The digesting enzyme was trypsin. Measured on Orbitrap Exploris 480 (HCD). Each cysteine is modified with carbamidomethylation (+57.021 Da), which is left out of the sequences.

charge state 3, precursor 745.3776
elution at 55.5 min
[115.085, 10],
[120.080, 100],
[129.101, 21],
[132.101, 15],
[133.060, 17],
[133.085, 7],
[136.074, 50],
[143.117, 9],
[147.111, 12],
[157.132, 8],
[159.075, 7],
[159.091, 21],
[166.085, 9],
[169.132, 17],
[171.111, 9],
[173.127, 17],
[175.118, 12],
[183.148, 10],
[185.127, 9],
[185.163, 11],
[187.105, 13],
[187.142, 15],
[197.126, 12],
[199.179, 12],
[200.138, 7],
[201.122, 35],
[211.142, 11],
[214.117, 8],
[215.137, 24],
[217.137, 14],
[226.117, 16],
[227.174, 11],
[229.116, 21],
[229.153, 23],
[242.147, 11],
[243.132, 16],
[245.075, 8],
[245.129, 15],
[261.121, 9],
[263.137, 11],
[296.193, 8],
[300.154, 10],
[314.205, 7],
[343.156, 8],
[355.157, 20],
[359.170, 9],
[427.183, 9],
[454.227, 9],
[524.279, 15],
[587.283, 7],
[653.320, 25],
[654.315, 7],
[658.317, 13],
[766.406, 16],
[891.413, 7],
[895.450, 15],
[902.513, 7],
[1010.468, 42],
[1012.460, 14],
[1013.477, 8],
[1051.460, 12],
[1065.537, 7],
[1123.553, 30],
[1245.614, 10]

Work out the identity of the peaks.
120.080 -> immonium F, 175.118 -> y(1), 217.137 -> a(2), 245.129 -> b(2), 300.154 -> int(VEA), 343.156 -> int(NVE), 355.157 -> int(PQE), 359.170 -> b(3), 454.227 -> int(PQEV), 524.279 -> y(4), 587.283 -> b(5), 653.320 -> y(5), 658.317 -> b(6), 766.406 -> y(6), 895.450 -> y(7), 1010.468 -> y(8), 1012.460 -> b(9), 1123.553 -> y(9)

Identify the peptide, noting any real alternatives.
LMNVEAPQEVIDELETTFR
ID confidence: highly likely

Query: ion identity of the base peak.
What appears at m/z 120.080 is immonium F, namely the immonium ion of phenylalanine.

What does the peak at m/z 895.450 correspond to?
m/z: 895.450 | Ion: y(7) | Description: the last 7 residues (ELETTFR), charge 1+

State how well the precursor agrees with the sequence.
Error in ppm: +7.7 (calculated m/z 745.3718).